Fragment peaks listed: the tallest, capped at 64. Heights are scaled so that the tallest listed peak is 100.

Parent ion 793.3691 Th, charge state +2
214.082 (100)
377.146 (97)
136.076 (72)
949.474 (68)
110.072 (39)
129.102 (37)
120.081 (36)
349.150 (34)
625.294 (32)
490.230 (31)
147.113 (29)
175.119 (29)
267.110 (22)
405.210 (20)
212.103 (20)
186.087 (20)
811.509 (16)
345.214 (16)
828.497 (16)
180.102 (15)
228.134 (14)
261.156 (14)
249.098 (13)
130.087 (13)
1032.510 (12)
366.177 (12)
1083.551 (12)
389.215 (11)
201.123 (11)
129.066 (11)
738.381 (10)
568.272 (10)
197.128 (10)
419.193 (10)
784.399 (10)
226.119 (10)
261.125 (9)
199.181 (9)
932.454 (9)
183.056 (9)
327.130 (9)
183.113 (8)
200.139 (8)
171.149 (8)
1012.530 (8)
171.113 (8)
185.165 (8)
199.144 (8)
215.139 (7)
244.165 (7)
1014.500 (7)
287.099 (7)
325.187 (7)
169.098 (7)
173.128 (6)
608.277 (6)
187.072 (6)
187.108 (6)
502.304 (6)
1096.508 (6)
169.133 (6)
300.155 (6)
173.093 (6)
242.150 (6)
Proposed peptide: [+27.9949]-GQYLM[+15.9949]PNIGYGSNK
Conf.: very likely
Modifications: formylation on the N-terminus and oxidation on M5
Elemental formula: C69H104N18O23S
Calculated monoisotopic mass: 1584.7242 Da
Mass error: -0.4 ppm
Cleavages seen: 10 of 13
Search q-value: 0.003
Interpreted peaks: 214.082 -> b2, 377.146 -> b3, 136.076 -> imm. Y, 949.474 -> y9, 129.102 -> y1-H2O, 349.150 -> a3, 625.294 -> y6, 490.230 -> b4, 147.113 -> y1, 405.210 -> y4, 212.103 -> int PN, 186.087 -> a2, 228.134 -> int NI, 261.156 -> y2, 130.087 -> y1-NH3, 1032.510 -> y10-CH4SO, 738.381 -> y7, 568.272 -> y5, 261.125 -> int LM[+15.9949], 932.454 -> y9-NH3, 200.139 -> int NI-CO, 171.113 -> int IG, 325.187 -> int PNI, 1096.508 -> y10

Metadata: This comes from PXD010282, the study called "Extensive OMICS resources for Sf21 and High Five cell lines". The study covers Spodoptera frugiperda and Trichoplusia ni. The sample was digested using trypsin. The peak lists were processed by MaxQuant, which moves fragments of known charge to their 1+ m/z.